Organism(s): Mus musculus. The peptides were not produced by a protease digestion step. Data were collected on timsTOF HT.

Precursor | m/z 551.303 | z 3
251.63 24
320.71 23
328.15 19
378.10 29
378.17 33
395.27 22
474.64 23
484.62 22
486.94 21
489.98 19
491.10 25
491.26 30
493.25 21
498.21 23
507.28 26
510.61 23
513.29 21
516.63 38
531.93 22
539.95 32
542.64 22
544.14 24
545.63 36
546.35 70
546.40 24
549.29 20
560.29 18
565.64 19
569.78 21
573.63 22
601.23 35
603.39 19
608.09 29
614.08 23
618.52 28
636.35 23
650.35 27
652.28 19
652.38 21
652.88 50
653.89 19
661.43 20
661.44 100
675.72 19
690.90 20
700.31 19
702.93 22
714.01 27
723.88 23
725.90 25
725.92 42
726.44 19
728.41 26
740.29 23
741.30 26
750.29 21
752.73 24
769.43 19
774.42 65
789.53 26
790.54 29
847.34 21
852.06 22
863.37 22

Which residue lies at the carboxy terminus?
Leucine or isoleucine (L/I).

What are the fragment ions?
661.44 y5, 789.53 y6 +K, 395.27 y6(2+), 652.38 y10(2+), 725.92 y11(2+) +F, 769.43 y12(2+) +S, 513.29 y12(3+), 601.23 b5, 700.31 b6 +V, 863.37 b7 +Y, 569.78 b9(2+) +KF, 545.63 precursor-17(3+)

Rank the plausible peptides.
NSFHDVYKFIRLL (99%)